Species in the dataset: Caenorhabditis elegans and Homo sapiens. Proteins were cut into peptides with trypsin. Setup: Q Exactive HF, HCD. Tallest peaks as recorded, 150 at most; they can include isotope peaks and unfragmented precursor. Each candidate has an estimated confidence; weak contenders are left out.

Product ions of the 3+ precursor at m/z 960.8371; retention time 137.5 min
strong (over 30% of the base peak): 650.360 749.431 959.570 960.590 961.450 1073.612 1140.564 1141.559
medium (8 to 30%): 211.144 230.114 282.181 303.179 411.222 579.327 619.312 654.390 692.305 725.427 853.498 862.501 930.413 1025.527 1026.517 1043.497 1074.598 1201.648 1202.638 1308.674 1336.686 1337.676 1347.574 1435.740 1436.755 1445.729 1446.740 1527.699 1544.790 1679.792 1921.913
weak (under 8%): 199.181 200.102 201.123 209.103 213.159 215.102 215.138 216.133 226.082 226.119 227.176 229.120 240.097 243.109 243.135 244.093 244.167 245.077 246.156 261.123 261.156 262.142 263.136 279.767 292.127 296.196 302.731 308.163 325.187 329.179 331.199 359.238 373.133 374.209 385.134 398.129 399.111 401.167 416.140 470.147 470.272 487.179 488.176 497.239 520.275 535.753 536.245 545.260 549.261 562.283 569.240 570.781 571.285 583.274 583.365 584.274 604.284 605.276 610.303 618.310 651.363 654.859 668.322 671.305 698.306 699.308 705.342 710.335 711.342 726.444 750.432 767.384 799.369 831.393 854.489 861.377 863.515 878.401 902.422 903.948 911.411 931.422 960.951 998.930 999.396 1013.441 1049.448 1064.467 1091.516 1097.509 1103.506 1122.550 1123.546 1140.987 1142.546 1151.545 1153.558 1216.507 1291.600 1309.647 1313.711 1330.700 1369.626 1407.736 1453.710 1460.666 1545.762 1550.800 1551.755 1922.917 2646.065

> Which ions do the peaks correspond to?
246.156 y2 +AR, 359.238 y3 +L, 579.327 y5 +GY, 650.360 y6 +A, 749.431 y7 +V, 862.501 y8 +I, 1073.612 y10 +NP, 1201.648 y11 +Q, 1330.700 y12 +E, 1445.729 y13 +D, 1544.790 y14 +V, 470.272 b4, 583.365 b5 +L, 654.390 b6 +A, 725.427 b7 +A, 853.498 b8 +Q, 1025.527 b10 +GD, 1140.564 b11 +D, 570.781 b11++, 619.312 b12++ +P, 1336.686 b13 +V, 1435.740 b14 +V, 1550.800 b15 +D, 1679.792 b16 +E, 1921.913 b18 +QN, 1122.550 b11-H2O, 1123.546 b11-NH3, 562.283 b11-NH3++, 610.303 b12-H2O++, 767.384 b15-NH3++, 831.393 b16-H2O++, 1309.647 b25-NH3++, 200.102 AQ internal, 211.144 PI internal, 213.159 IV internal, 215.102 VD internal, 243.109 QN internal, 245.077 DE internal, 292.127 AGY internal, 296.196 PVV internal, 325.187 NPI internal, 373.133 DEQ internal, 385.134 GDDP internal, 411.222 DPVV internal, 416.140 QGDD internal, 487.179 DEQN internal, 668.322 PVVDEQ internal, 571.285 b11++ isotope, 651.363 y6 isotope, 750.432 y7 isotope, 1141.559 b11 isotope, 1436.755 b14 isotope, 1446.740 y13 isotope, 1922.917 b18 isotope

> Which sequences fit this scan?
1. LREALAAQGDDPVVDEQNPIVAGYLAR (0.99)